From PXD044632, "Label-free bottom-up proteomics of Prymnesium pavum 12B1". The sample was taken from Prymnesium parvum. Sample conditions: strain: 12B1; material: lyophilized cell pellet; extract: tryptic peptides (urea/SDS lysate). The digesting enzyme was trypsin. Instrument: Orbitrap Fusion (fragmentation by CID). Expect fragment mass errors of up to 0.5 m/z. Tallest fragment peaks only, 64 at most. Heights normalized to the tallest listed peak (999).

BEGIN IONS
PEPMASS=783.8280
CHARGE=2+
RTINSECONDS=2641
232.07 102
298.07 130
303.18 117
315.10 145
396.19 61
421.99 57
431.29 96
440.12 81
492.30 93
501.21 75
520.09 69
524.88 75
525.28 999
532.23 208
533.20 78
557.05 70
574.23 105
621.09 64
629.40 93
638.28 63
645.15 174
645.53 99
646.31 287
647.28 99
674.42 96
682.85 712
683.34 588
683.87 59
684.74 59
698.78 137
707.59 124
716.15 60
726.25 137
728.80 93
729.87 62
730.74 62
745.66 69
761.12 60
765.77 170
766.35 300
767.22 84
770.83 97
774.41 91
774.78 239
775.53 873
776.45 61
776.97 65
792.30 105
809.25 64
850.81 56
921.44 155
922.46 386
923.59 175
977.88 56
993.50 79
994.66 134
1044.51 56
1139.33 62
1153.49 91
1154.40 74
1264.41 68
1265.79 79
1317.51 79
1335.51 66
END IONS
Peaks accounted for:
y2	232.07
y3	303.18
y4	431.29
y5	532.23
y6	646.31
y8	922.46
y9	993.50
y10	1153.49
y12²⁺	682.85
y13²⁺	726.25
b5	574.23
b6	645.15
b7	792.30
b8	921.44
b11	1264.41
b12	1335.51
y6-NH3	629.40
b4-H2O	396.19
b5-NH3	557.05
b12-H2O	1317.51
p-H2O²⁺	774.78
y5+i	533.20
y6+i	647.28
y8+i	923.59
y10+i	1154.40
Proposed peptides:
* DSPNC[Carbamidomethyl]AFENTQAGR (confidence 99%)
Elemental formula: C62H95N21O25S | Error: -7.3 ppm | Share of listed intensity explained: 40% | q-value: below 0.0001 | Source protein: rhomboid protease (AB1Y20_008445, A0AB34IRA5) | Precursor neutral mass: 1565.641 Da | Residues whose order the peaks leave open: P3-N4, G13-R14